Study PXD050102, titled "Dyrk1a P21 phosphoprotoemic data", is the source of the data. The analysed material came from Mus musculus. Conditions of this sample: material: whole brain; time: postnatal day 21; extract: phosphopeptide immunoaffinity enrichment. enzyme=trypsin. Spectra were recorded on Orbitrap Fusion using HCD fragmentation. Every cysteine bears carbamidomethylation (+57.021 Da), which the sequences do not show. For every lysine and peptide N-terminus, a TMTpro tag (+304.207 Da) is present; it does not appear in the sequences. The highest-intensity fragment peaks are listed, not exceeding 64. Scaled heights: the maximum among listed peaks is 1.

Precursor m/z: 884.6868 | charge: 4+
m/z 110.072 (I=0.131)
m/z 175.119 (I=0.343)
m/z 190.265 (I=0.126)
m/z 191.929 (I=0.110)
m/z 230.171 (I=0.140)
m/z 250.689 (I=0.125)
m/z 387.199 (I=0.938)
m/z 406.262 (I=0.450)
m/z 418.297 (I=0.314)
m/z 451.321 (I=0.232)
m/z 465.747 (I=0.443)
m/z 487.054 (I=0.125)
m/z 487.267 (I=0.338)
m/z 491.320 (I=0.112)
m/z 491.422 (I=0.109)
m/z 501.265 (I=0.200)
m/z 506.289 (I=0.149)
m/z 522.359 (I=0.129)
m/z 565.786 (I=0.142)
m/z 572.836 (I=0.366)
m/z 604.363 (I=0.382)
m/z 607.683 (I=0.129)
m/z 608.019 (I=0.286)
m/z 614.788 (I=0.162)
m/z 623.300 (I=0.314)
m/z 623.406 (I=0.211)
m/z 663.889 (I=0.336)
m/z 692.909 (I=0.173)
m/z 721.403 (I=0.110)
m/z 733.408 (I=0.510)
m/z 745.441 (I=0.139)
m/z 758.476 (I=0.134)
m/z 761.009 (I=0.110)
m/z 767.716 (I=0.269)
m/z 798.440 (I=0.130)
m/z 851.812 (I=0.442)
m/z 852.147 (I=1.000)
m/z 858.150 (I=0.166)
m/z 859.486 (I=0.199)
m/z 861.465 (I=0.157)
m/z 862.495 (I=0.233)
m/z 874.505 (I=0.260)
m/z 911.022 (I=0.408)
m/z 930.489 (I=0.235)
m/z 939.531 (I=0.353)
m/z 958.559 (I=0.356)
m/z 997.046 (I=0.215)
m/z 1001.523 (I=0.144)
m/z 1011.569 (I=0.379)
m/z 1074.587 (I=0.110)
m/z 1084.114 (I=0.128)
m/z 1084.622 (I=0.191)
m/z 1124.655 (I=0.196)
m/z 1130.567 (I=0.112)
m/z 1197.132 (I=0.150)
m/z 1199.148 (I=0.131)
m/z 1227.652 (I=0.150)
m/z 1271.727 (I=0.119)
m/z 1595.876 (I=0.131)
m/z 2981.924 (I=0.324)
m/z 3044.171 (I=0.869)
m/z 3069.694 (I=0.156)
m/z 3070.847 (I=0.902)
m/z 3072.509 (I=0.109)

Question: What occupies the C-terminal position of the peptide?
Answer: That is lysine (K).

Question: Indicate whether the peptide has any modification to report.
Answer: Yes. The peptide carries the following: phosphorylation on S6.

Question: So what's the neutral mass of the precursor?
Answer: (m/z − 1.00728) × 4 = 3534.718 Da.

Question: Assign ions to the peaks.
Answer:
mz,ion
110.072,H immonium
418.297,b1+
451.321,y1+
506.289,y7++
522.359,y2+
604.363,b3+
607.683,y14+++
623.406,y3+
692.909,y10++
733.408,b4+
861.465,b5+
862.495,y13++
874.505,y6+
911.022,y14++
930.489,b6-H3PO4+
939.531,y15++
997.046,y16++
1001.523,b7-H3PO4+
1011.569,y7+
1124.655,y8+
1130.567,b8-H3PO4+
1271.727,y9+

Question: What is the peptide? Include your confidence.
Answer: IGEEQS[Phospho]AEDAEDGPPELLFIHGGHTAK
Certainty: very high